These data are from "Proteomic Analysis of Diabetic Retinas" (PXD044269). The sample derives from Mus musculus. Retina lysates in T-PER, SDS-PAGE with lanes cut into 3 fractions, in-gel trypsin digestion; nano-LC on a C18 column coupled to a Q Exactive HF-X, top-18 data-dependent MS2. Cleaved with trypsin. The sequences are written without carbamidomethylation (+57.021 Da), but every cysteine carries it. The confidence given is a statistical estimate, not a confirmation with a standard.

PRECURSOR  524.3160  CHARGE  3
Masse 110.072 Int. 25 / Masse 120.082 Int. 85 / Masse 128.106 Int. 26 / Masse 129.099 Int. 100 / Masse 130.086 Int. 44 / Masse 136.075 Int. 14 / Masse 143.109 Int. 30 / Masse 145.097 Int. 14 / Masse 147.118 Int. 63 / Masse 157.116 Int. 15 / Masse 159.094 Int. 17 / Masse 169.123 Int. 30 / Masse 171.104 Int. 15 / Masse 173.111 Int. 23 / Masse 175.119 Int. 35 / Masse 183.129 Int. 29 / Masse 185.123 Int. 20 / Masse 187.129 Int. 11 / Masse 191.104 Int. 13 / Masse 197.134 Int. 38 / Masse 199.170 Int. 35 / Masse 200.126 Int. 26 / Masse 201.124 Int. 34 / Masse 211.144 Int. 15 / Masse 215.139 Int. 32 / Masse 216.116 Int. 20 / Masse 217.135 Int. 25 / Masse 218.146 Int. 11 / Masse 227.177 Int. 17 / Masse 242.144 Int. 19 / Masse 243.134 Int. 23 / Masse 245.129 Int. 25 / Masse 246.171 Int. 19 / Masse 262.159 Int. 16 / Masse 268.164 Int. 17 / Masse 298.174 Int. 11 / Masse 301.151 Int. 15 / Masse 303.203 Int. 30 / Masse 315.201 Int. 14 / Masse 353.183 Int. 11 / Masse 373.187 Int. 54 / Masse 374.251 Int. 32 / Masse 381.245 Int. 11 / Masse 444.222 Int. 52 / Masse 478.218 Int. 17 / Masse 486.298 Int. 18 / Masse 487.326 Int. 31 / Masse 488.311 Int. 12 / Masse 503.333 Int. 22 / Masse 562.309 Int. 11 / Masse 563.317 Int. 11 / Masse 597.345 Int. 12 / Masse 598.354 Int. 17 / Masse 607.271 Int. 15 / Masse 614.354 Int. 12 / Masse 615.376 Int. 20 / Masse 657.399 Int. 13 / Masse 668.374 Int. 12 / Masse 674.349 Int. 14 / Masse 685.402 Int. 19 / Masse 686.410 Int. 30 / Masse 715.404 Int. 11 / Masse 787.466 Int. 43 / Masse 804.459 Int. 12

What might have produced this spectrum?
  KLPFQAVTAQLAGVK 0.99

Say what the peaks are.
120.082: immonium F, 373.187: internal PFQ, 444.222: internal PFQA, 130.086: y1-NH3, 787.466: y8, 487.326: y5, 686.410: y7, 303.203: y3, 615.376: y6, 685.402: b6, 486.298: b4, 598.354: y6-NH3, 301.151: internal TAQ, 597.345: b5-NH3, 668.374: b6-NH3